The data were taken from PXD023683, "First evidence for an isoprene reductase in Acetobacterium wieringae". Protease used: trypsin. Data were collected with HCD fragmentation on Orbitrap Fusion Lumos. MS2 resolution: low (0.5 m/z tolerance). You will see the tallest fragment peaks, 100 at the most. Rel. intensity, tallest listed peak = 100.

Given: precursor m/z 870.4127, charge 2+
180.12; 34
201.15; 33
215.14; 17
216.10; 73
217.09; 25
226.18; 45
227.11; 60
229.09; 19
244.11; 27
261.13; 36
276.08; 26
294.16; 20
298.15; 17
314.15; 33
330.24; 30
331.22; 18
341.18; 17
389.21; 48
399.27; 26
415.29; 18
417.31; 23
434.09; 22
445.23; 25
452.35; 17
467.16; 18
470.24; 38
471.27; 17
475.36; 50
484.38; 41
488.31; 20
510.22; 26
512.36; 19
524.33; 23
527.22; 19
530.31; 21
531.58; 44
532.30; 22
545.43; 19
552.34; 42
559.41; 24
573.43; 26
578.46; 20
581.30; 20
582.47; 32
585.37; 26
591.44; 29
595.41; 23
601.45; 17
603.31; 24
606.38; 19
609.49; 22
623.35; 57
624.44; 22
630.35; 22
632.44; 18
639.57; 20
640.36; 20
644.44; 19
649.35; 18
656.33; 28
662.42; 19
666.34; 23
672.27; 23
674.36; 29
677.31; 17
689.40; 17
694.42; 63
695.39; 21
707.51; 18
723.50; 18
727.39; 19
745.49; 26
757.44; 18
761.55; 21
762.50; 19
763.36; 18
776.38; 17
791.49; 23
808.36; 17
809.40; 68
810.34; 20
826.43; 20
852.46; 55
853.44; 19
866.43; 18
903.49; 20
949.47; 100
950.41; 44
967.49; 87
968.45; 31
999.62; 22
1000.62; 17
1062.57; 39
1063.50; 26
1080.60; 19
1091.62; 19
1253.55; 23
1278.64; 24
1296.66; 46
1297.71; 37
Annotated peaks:
* 244.11 = y2
* 331.22 = y3
* 559.41 = y5
* 261.13 = b2
* 389.21 = b3
* 552.34 = b4
* 623.35 = b5
* 694.42 = b6
* 809.40 = b7
* 866.43 = b8
* 967.49 = b9
* 1080.60 = b10
* 1296.66 = b12
* 226.18 = y2-18
* 606.38 = b5-17
* 677.31 = b6-17
* 791.49 = b7-18
* 949.47 = b9-18
* 1062.57 = b10-18
* 1278.64 = b12-18
* 524.33 = a4
* 595.41 = a5
* 666.34 = a6
* 624.44 = b5 isotope
* 695.39 = b6 isotope
* 810.34 = b7 isotope
* 950.41 = b9-18 isotope
* 968.45 = b9 isotope
* 1297.71 = b12 isotope
Candidate: LM(ox)QYAADGTITDISQP [99%]
Modifications: oxidation on M2; Elemental formula: C74H118N18O28S; Precursor mass error: +1.4 ppm; Intensity explained: 38%; Backbone bonds with an ion: 13 of 15; Neutral mass: 1738.811 Da; Residues whose order the peaks leave open: L1-M2, Q15-P16